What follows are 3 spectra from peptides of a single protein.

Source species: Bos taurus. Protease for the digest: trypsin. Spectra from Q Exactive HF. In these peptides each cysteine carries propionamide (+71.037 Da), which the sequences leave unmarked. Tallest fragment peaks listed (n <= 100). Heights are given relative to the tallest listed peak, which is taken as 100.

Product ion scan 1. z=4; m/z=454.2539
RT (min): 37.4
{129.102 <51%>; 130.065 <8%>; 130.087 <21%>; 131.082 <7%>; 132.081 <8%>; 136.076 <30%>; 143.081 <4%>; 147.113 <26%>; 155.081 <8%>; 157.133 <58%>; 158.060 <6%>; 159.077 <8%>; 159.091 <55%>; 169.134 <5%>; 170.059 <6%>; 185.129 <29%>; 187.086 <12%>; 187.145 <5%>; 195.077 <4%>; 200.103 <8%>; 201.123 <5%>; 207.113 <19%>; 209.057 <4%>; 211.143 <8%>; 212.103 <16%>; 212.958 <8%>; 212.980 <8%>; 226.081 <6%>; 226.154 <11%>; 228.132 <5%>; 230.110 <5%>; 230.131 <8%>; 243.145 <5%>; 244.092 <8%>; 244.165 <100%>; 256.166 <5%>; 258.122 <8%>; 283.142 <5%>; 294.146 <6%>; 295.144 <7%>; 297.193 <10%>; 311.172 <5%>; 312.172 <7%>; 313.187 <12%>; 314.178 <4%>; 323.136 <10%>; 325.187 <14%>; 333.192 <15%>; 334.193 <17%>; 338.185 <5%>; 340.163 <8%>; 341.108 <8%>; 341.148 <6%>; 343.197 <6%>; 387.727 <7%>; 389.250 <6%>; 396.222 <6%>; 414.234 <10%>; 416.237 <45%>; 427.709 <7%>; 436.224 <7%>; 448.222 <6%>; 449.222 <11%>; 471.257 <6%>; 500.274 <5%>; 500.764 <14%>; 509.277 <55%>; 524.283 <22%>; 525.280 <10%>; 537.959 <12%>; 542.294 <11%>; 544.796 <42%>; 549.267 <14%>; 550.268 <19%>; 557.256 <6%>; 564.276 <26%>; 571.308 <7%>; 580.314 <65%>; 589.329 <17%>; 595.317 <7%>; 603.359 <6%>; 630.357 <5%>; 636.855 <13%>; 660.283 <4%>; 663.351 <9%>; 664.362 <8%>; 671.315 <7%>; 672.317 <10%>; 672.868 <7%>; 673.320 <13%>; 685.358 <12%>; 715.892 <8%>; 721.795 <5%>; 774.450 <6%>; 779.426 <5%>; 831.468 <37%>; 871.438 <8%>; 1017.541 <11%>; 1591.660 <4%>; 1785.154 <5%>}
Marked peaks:
m/z 147.113: y1 +K
m/z 389.250: y3 +NK
m/z 589.329: y5 +AE
m/z 774.450: y7 +GK
m/z 387.727: y7++
m/z 831.468: y8 +G
m/z 416.237: y8++
m/z 1017.541: y9 +W
m/z 509.277: y9++
m/z 544.796: y10++ +A
m/z 580.314: y11++ +A
m/z 636.855: y12++ +L
m/z 715.892: y14++ +SA
m/z 185.129: b2 +AL
m/z 313.187: b3 +Q
m/z 471.257: b5 +AS
m/z 542.294: b6 +A
m/z 129.102: y1-H2O
m/z 130.087: y1-NH3
m/z 500.764: y9-NH3++
m/z 571.308: y11-H2O++
m/z 524.283: b6-H2O
m/z 157.133: a2
m/z 131.082: internal AS-CO
m/z 143.081: internal AA
m/z 159.077: internal AS
m/z 200.103: internal QA
m/z 226.081: internal EN-H2O
m/z 230.131: internal AW-CO
m/z 243.145: internal NK
m/z 244.092: internal EN
m/z 256.166: internal ALA
m/z 258.122: internal AW
m/z 343.197: internal ASAL
m/z 159.091: imm. W
Sequence: ALQASALAAWGGKAENKK, probability 99%

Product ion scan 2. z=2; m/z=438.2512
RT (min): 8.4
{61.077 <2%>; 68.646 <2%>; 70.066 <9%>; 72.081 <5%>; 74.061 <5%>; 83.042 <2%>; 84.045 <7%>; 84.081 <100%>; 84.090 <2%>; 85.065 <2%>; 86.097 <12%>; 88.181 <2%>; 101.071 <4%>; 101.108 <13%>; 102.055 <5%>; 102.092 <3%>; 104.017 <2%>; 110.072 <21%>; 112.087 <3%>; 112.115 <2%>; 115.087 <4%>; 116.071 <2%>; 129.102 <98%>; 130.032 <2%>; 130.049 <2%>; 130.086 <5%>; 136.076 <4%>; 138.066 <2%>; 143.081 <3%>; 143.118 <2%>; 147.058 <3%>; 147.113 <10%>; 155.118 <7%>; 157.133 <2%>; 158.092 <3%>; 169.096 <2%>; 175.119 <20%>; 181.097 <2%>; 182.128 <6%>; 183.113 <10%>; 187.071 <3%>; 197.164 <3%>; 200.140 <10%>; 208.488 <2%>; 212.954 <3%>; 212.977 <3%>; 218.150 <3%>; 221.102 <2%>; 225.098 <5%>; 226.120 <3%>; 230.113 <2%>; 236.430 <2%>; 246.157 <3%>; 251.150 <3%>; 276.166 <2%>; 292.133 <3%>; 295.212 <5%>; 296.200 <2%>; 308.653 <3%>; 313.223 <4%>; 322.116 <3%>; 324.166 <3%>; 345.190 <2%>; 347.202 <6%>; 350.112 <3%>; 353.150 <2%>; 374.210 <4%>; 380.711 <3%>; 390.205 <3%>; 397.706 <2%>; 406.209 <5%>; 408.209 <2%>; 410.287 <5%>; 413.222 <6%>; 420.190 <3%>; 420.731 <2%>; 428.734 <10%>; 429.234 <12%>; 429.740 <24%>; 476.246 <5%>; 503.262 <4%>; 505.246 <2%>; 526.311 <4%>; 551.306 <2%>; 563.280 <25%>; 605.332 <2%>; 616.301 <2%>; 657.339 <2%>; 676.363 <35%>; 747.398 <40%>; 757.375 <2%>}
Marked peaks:
m/z 175.119: y1 +R
m/z 246.157: y2 +A
m/z 347.202: y3 +T
m/z 476.246: y4 +E
m/z 563.280: y5 +S
m/z 676.363: y6 +L
m/z 747.398: y7 +A
m/z 374.210: y7++
m/z 200.140: b2 +KA
m/z 313.223: b3 +L
m/z 158.092: y1-NH3
m/z 230.113: y4-NH3++
m/z 182.128: b2-H2O
m/z 183.113: b2-NH3
m/z 295.212: b3-H2O
m/z 296.200: b3-NH3
m/z 101.108: a1
m/z 429.740: precursor-NH3++
m/z 74.061: imm. T
m/z 84.045: imm. E-H2O
m/z 84.081: imm. K-NH3
m/z 86.097: imm. L/I
m/z 102.055: imm. E
m/z 112.087: imm. R-NH3
Sequence: KALSETAR, probability 99%

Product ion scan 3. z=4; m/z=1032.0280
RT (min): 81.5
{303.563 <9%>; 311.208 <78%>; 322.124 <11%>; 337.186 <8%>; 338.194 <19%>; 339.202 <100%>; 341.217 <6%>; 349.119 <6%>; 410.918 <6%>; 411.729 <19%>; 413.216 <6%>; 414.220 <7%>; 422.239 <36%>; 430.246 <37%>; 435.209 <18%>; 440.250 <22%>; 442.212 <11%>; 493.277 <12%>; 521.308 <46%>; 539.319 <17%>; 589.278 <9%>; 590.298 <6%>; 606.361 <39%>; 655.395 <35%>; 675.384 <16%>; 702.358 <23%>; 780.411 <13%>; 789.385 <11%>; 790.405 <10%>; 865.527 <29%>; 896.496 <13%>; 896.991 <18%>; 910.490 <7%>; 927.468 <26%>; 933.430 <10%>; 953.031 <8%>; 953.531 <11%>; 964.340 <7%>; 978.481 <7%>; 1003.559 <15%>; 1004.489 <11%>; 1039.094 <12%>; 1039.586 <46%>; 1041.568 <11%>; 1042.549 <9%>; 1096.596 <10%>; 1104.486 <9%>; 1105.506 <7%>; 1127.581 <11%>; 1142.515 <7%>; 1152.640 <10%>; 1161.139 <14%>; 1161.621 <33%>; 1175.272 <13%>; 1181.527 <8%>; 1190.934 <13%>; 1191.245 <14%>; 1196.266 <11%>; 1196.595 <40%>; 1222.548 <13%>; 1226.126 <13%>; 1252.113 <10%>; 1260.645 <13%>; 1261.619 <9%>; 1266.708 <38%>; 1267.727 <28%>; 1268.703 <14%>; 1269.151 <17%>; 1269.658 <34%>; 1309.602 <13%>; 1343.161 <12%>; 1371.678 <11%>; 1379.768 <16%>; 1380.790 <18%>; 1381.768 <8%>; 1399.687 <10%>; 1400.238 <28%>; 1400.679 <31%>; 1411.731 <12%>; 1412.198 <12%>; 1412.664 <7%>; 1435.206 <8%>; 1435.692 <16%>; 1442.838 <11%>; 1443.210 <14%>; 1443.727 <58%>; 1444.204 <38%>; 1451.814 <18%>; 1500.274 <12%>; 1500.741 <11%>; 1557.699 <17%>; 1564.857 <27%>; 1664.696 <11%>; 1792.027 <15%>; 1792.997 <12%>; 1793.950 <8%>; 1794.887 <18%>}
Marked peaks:
m/z 430.246: y3 +PWK
m/z 655.395: y5 +PK
m/z 865.527: y7 +PL
m/z 1039.586: y8 +C
m/z 1152.640: y9 +L
m/z 1266.708: y10 +N
m/z 1379.768: y11 +I
m/z 1564.857: y13 +NA
m/z 1792.027: y15 +NL
m/z 896.496: y15++
m/z 953.031: y16++ +L
m/z 1003.559: y17++ +T
m/z 1039.094: y18++ +A
m/z 1096.596: y19++ +D
m/z 1161.139: y20++ +E
m/z 1269.151: y22++ +SE
m/z 1399.687: y25++ +GGM(ox)
m/z 1443.210: y26++ +S
m/z 1196.266: y32+++
m/z 440.250: b5
m/z 539.319: b6 +V
m/z 1127.581: b11
m/z 413.216: y3-NH3
m/z 1260.645: y22-NH3++
m/z 422.239: b5-H2O
m/z 521.308: b6-H2O
m/z 675.384: b8-H2O
m/z 339.202: internal VPAA
m/z 341.217: internal LNL
m/z 349.119: internal SGGM(ox)
m/z 435.209: internal ICF
m/z 442.212: internal PGIC
m/z 493.277: internal PAAVPG
m/z 589.278: internal PGICF
m/z 702.358: internal PGICFL
m/z 896.991: y15++ isotope
m/z 953.531: y16++ isotope
m/z 1196.595: y32+++ isotope
m/z 1269.658: y22++ isotope
Sequence: TVPAAVPGICFLSGGM(ox)SEEDATLNLNAINLCPLPKPWK, probability 99%

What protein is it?
Fructose-bisphosphate aldolase B (ALDOB, Q3T0S5).

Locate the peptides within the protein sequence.
KALSETAR (14-21), TVPAAVPGICFLSGGMSEEDATLNLNAINLCPLPKPWK (260-297), ALQASALAAWGGKAENKK (305-322).

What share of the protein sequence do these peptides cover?
64 of 364 residues; coverage 18%.